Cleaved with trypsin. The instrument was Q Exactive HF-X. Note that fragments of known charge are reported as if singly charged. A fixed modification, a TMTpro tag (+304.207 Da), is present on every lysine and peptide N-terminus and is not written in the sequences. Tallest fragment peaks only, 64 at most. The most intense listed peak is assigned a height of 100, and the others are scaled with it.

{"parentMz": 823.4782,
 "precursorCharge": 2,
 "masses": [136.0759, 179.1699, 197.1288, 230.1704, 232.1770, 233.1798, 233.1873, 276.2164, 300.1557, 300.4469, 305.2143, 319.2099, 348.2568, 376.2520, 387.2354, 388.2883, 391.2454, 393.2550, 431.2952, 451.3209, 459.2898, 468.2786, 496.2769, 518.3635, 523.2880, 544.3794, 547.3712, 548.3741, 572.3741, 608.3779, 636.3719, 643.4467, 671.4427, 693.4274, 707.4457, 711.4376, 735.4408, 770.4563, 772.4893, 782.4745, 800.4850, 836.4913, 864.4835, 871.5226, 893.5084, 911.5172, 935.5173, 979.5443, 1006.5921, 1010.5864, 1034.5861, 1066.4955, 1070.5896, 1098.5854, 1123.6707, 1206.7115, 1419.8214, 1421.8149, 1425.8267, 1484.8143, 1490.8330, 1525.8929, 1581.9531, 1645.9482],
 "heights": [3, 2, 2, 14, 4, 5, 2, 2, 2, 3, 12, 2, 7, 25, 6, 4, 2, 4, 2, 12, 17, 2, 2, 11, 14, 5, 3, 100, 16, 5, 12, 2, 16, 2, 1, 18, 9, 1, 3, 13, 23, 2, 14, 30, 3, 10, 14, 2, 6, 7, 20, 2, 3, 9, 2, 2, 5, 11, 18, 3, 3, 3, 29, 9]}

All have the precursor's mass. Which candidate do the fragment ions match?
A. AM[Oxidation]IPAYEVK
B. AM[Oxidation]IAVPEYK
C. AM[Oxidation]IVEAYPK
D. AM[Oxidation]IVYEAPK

The answer is AM[Oxidation]IVEAYPK, option C.

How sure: 0.99
Fragment annotation: Imm-Y at 136.0759, int. VEA at 300.1557, tag ion at 305.2143, a1 at 348.2568, b1 at 376.2520, y1 at 451.3209, b2-CH4SO at 459.2898, b2 at 523.2880, y2 at 548.3741, b3-CH4SO at 572.3741, a3 at 608.3779, b3 at 636.3719, b4-CH4SO at 671.4427, y3-H2O at 693.4274, a4 at 707.4457, y3 at 711.4376, b4 at 735.4408, y4 at 782.4745, b5-CH4SO at 800.4850, a5 at 836.4913, b5 at 864.4835, b6-CH4SO at 871.5226, y5-H2O at 893.5084, y5 at 911.5172, b6 at 935.5173, y6 at 1010.5864, b7-CH4SO at 1034.5861, a7 at 1070.5896, b7 at 1098.5854, y7 at 1123.6707, y8-CH4SO at 1206.7115, prec at 1645.9482